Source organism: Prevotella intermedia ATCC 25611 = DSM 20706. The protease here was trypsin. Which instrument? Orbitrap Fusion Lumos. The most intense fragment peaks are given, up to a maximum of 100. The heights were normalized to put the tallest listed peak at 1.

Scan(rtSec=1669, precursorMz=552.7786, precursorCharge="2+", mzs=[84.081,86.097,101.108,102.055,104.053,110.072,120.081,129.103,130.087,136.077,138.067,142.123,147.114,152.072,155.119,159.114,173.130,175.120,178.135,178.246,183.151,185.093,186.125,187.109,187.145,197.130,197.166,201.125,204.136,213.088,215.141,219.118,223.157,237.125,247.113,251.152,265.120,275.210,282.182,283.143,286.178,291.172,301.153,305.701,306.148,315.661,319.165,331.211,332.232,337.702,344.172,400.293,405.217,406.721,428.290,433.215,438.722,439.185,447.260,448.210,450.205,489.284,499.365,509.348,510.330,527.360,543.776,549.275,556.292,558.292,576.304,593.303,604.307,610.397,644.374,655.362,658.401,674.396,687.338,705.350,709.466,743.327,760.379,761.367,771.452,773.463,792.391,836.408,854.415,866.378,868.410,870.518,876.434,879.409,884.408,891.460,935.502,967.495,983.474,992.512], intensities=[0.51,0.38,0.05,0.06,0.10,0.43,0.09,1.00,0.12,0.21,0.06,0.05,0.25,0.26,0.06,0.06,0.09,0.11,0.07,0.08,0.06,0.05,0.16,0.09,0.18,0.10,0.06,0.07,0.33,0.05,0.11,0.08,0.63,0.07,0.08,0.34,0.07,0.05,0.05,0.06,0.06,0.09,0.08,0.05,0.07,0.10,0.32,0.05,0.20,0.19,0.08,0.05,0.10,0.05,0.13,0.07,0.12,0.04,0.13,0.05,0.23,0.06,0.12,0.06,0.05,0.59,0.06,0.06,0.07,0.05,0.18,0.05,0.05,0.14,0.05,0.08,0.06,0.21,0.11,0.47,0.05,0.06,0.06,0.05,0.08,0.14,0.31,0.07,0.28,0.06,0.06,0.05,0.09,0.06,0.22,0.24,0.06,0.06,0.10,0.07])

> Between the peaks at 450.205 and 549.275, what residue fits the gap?
A residue mass of 99.068, that of valine (V), matches the observed gap of 99.070.

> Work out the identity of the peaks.
imm. K-NH3 84.081
imm. L/I 86.097
imm. K 101.108
imm. M 104.053
imm. H 110.072
imm. F 120.081
y1-H2O+ 129.103
y1-NH3+ 130.087
y1+ 147.114
y2-H2O+ 186.125
y2-NH3+ 187.109
y2+ 204.136
a2+ 223.157
b2+ 251.152
y3-H2O+ 301.153
internal SAF 306.148
y3+ 319.165
internal SAFV 405.217
y4+ 450.205
precursor-H2O++ 543.776
y5+ 549.275
b5+ 556.292
b6+ 655.362
y8-H2O+ 836.408
y8+ 854.415
y9+ 967.495

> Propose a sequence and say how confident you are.
HISAFVMDGK - 99%